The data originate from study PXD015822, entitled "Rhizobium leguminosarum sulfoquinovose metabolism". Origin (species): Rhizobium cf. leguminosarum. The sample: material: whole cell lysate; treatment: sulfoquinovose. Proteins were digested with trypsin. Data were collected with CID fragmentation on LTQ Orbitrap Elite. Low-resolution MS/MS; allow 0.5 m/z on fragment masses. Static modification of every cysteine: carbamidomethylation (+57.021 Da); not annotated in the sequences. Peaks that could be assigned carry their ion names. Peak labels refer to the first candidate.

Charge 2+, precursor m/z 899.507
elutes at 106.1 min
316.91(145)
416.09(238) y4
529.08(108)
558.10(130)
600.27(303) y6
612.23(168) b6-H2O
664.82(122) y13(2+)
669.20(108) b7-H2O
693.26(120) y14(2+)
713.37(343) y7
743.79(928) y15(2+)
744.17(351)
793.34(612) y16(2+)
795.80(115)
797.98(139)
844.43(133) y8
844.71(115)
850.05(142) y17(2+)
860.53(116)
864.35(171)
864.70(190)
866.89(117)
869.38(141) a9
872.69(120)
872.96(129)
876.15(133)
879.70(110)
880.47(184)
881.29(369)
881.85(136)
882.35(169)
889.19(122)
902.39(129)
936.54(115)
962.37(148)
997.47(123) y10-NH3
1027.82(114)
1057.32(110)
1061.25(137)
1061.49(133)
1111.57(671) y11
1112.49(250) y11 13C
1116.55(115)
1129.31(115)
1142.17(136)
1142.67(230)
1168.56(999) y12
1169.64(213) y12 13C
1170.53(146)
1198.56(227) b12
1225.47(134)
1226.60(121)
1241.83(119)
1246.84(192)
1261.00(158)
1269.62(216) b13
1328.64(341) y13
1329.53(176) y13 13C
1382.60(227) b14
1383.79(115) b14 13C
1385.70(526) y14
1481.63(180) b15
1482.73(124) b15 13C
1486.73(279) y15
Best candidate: VLVTGCGPIGMLAIVAAR
Estimated probability: 0.99
Other candidates: none
Theoretical neutral mass: 1797.0005 Da
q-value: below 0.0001
Neutral mass: 1796.999 Da
Residues whose order the peaks leave open: P8-G10, A16-R18